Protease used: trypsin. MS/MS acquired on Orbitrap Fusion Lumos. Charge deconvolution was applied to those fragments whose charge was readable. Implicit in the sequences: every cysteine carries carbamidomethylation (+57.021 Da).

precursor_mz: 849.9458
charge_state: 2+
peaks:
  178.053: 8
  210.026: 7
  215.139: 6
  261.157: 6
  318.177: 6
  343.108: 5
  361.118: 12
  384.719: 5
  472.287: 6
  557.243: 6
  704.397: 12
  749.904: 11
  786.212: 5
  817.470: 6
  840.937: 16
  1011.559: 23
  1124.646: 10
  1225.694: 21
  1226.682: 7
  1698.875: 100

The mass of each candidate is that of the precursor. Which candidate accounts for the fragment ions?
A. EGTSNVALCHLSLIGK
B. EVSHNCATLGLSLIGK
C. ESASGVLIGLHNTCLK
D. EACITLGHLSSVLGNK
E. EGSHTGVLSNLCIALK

D, peptide EACITLGHLSSVLGNK.

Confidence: 99%
Peak labels:
261.157 → y2
318.177 → y3
704.397 → y7
817.470 → y8
1011.559 → y10
1124.646 → y11
1225.694 → y12
749.904 → y14++
361.118 → b3
343.108 → b3-H2O
557.243 → b5-H2O
840.937 → precursor-H2O++
1698.875 → precursor
215.139 → internal IT